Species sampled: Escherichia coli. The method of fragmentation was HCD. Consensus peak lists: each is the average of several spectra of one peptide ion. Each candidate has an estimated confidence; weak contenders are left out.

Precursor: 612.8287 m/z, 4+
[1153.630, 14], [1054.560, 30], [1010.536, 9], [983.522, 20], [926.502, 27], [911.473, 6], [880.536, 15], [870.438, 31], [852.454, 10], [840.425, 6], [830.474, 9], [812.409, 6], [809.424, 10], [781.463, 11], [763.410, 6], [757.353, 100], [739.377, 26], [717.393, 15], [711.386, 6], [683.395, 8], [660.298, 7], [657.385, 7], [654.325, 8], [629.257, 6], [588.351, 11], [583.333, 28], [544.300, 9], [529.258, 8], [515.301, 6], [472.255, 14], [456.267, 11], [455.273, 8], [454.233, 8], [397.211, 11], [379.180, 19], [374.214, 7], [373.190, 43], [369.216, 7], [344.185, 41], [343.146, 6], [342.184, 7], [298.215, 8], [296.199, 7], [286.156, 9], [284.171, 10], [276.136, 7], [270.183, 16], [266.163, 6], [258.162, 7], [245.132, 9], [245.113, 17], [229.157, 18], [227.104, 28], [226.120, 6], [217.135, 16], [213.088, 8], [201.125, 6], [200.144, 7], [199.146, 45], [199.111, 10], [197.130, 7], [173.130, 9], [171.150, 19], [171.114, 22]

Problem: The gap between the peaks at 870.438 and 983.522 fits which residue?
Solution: The match is leucine or isoleucine (L/I): gap 113.084, residue mass 113.084.

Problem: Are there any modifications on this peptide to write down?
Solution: No modification to report.

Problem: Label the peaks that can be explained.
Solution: 284.171 = y2, 529.258 = y4, 660.298 = y5, 757.353 = y6, 379.180 = y6²⁺, 870.438 = y7, 983.522 = y8, 1054.560 = y9, 1153.630 = y10, 763.410 = y13²⁺, 171.114 = b2, 270.183 = b3, 456.267 = b4, 739.377 = b7, 266.163 = y2-H2O, 397.211 = y3-H2O, 711.386 = a7, 298.215 = internal AIL, 342.184 = internal LPM, 343.146 = internal PMN, 373.190 = internal PFQ, 455.273 = internal ILPM, 472.255 = internal PFQV

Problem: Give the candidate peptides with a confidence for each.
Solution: GIVWPDAIAPFQVAILPMNMHK (99%)

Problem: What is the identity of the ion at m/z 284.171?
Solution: The peak at m/z 284.171 is assigned to y2, which represents the last 2 residues (HK), charge 1+.